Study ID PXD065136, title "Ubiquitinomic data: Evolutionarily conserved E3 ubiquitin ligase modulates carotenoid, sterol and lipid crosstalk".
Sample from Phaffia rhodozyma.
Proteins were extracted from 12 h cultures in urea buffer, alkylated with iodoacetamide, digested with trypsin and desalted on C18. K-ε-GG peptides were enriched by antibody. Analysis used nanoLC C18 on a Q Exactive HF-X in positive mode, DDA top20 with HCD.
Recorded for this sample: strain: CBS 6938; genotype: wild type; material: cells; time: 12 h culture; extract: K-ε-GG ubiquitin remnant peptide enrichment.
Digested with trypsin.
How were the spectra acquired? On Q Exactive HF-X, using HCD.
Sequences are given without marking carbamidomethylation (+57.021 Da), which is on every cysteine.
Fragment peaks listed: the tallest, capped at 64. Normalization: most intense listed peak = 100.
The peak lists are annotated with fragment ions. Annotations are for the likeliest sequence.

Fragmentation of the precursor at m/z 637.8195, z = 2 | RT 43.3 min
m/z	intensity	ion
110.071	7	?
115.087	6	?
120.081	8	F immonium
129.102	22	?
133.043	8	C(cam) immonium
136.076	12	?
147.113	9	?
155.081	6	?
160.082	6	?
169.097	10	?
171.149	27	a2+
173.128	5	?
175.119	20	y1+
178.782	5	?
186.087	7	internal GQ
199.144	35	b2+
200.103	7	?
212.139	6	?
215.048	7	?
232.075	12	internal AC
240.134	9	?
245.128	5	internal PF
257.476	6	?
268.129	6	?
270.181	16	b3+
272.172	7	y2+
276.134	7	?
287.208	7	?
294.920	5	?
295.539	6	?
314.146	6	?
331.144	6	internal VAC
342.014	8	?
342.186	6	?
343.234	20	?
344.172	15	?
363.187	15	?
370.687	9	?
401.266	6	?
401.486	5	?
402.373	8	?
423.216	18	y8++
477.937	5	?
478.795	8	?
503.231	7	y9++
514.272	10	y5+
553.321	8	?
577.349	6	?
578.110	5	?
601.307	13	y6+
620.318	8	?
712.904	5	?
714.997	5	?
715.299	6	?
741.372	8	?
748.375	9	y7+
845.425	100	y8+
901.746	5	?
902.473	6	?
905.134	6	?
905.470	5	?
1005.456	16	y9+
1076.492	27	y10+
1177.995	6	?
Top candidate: VVACPFSGGQPR (high, 99%)
Modified residues: only the fixed ones; Molecular formula: C55H87N17O16S; Calculated mass: 1273.6237 Da; Matched intensity: 51%; Bonds covered: 8 of 11; Protein's organism: Phaffia rhodozyma